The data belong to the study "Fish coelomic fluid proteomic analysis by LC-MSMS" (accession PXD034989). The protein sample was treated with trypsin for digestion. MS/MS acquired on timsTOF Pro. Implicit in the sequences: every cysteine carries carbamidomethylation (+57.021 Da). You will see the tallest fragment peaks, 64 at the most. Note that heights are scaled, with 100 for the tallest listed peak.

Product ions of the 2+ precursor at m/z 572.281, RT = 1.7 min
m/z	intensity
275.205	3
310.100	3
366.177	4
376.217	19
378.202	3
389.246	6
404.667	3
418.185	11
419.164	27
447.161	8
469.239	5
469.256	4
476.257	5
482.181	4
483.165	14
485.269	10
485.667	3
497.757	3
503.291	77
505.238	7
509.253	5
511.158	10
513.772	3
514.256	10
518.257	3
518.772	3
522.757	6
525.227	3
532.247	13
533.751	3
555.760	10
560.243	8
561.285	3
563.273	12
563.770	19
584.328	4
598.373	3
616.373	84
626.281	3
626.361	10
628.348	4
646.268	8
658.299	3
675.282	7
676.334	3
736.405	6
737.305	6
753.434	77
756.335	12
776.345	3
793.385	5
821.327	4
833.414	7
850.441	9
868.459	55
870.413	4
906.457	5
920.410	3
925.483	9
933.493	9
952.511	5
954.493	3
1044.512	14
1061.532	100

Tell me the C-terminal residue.
Arginine (R)

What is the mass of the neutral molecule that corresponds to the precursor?
1142.547 Da, which is the difference m/z − 1.00728 multiplied by 2.

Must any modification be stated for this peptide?
The answer is yes: oxidation on M2.

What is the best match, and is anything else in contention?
{"QM(+15.99)DHLNTLR": "almost certain"}

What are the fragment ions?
{"DHL internal": 366.177, "y3": 389.246, "y4": 503.291, "b4-NH3": 511.158, "prec-H2O^2": 563.273, "prec-NH3^2": 563.770, "y5": 616.373, "y6-NH3": 736.405, "b6-H2O": 737.305, "y6": 753.434, "y7-H2O": 850.441, "y7": 868.459}